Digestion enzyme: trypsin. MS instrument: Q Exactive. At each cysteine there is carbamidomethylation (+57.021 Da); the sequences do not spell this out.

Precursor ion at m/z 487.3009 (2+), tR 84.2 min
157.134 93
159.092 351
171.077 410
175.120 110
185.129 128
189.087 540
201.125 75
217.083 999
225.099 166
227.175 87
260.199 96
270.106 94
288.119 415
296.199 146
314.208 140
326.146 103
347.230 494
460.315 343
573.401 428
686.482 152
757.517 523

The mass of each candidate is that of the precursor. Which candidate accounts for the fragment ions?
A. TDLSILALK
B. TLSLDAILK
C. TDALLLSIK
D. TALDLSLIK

It is C, TDALLLSIK. The matched b and y ions number 3 for A, 1 for B, 8 for C and 3 for D.

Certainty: almost certain
Fragment ions: 217.083 -> b2; 189.087 -> a2; 757.517 -> y7; 347.230 -> y3; 573.401 -> y5; 288.119 -> b3; 460.315 -> y4; 686.482 -> y6; 296.199 -> internal LLS-H2O; 314.208 -> internal LLS; 185.129 -> internal AL; 260.199 -> y2; 270.106 -> b3-H2O; 157.134 -> internal AL-CO; 227.175 -> internal LL; 201.125 -> internal LS